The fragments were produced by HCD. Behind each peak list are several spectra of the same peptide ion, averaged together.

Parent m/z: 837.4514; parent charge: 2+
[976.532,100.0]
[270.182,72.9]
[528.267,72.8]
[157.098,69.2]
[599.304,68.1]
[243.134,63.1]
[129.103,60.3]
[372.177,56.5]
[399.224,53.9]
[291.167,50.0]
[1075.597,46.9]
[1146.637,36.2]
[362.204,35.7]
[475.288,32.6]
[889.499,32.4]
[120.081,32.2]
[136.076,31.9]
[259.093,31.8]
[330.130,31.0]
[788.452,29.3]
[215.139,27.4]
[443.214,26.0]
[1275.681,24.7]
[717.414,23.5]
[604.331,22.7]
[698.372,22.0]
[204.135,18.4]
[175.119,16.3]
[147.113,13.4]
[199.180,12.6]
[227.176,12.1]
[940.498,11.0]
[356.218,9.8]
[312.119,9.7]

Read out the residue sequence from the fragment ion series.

Precursor at m/z 837.4514 and 2+, hence neutral mass 1672.888 Da.

Stepping through the y ions from the C-terminus, beginning from water plus a proton (19.018):
y1 147.113: +128.095 = K
y2 204.135: +57.022 = G
y3 291.167: +87.032 = S
y4 362.204: +71.037 = A
y5 475.288: +113.084 = L/I
y6 604.331: +129.043 = E
y7 717.414: +113.083 = L/I
y8 788.452: +71.038 = A
y9 889.499: +101.047 = T
y10 976.532: +87.033 = S
y11 1075.597: +99.065 = V
y12 1146.637: +71.040 = A
y13 1275.681: +129.044 = E
Subtracting the last y ion from MH+: 398.21 = a stretch that the mass alone does not identify

b series, reading in from the N-terminus, initial value a proton (1.007):
b 157.098: +156.091 = a gap, perhaps R, or G + V
b 270.182: +113.084 = L/I
b 399.224: +129.042 = E
b 528.267: +129.043 = E
b 599.304: +71.037 = A
b 698.372: +99.068 = V

From these steps alone: [156.091]LEEAVSTALELASGK. Each L may be isoleucine.

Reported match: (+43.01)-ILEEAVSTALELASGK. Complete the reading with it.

(+43.01)-I accounts for the 156.091 gap (calc. 156.090).
Total: 1672.888 Da calculated, 1672.888 Da from the precursor.

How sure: confident, 99%
Peaks accounted for: 147.113 (y1), 204.135 (y2), 291.167 (y3), 362.204 (y4), 475.288 (y5), 604.331 (y6), 717.414 (y7), 788.452 (y8), 889.499 (y9), 976.532 (y10), 1075.597 (y11), 1146.637 (y12), 1275.681 (y13), 157.098 (b1), 270.182 (b2), 399.224 (b3), 528.267 (b4), 599.304 (b5), 698.372 (b6), 129.103 (a1), 215.139 (internal LE-CO), 243.134 (internal LE), 259.093 (internal EE), 312.119 (internal EEA-H2O), 330.130 (internal EEA), 356.218 (internal LEL), 372.177 (internal LEE), 443.214 (internal LEEA)